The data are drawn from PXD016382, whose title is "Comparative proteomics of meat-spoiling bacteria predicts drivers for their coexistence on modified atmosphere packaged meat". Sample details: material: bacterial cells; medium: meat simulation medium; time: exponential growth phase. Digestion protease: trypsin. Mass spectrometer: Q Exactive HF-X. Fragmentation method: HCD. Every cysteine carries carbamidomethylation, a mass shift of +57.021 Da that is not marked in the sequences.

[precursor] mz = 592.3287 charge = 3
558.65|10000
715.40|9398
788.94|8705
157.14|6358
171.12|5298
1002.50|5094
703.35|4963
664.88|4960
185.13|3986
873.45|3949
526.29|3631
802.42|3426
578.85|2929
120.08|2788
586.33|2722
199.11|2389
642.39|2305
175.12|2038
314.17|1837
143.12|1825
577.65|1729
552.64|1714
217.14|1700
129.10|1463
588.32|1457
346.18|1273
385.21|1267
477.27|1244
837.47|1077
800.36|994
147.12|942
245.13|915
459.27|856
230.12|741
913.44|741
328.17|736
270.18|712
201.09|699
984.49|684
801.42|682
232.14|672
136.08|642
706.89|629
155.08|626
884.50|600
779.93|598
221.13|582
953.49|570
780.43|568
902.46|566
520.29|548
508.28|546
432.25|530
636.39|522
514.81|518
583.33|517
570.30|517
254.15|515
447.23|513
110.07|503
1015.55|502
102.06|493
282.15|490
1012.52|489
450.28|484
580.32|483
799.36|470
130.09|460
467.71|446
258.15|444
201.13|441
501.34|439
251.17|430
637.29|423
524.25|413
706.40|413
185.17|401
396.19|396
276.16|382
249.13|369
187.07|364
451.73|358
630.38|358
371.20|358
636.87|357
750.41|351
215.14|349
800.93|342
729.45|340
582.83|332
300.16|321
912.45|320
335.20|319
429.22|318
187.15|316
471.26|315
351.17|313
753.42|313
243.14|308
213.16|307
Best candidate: TPFTGDKEAVVEAVRR, probability 99%
Modified residues: none | Chemical formula: C77H127N23O25 | Monoisotopic mass: 1773.9373 Da | Intensity explained: 49% | Bond coverage: 11 of 15 | Species: Brochothrix thermosphacta | Observed mass: 1773.964 Da | Residues whose order the peaks leave open: G5-D6, A9-V10, A13-R15
Annotated peaks: 102.06 is imm E; 120.08 is imm F; 171.12 is a2+; 175.12 is y1+; 199.11 is b2+; 251.17 is y4++; 270.18 is int(AVV); 282.15 is int(EAV-H2O); 300.16 is int(EAV); 328.17 is b3-H2O+; 346.18 is b3+; 429.22 is b4-H2O+; 447.23 is b4+; 450.28 is y8++; 477.27 is y13+++; 501.34 is y4+; 514.81 is y9++; 526.29 is y14+++; 558.65 is y15+++; 578.85 is y10++; 586.33 is precursor-H2O+++; 630.38 is y5+; 664.88 is y12++; 706.40 is y13-H2O++; 706.89 is y13-NH3++; 715.40 is y13++; 729.45 is y6+; 779.93 is y14-H2O++; 780.43 is y14-NH3++; 788.94 is y14++; 800.93 is b15++; 837.47 is y15++